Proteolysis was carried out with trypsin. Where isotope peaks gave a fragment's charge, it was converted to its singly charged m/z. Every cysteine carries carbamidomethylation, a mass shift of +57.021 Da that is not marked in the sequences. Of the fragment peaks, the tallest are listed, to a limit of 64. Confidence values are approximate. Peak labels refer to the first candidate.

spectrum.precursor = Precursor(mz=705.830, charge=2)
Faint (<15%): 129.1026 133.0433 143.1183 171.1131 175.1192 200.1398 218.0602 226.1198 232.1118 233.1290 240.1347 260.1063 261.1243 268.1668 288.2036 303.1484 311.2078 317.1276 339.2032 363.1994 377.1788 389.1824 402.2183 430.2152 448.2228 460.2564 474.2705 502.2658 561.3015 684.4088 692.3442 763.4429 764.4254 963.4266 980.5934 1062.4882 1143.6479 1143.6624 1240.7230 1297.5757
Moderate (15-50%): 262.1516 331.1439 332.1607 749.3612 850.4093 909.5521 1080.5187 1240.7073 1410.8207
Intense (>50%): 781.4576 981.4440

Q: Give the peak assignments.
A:
133.0433 → immonium C(cam)
143.1183 → a2
171.1131 → b2
175.1192 → y1
262.1516 → y2
303.1484 → a3
317.1276 → GCV internal
331.1439 → b3
377.1788 → y3
402.2183 → a4
430.2152 → b4
561.3015 → y5
692.3442 → y6
749.3612 → y7
850.4093 → y8
981.4440 → y9
1080.5187 → y10
1297.5757 → y12

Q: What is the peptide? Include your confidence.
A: IGCVMTGMIADSR
Certainty: confident
Alternative assignments: none found

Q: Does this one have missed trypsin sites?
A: Zero.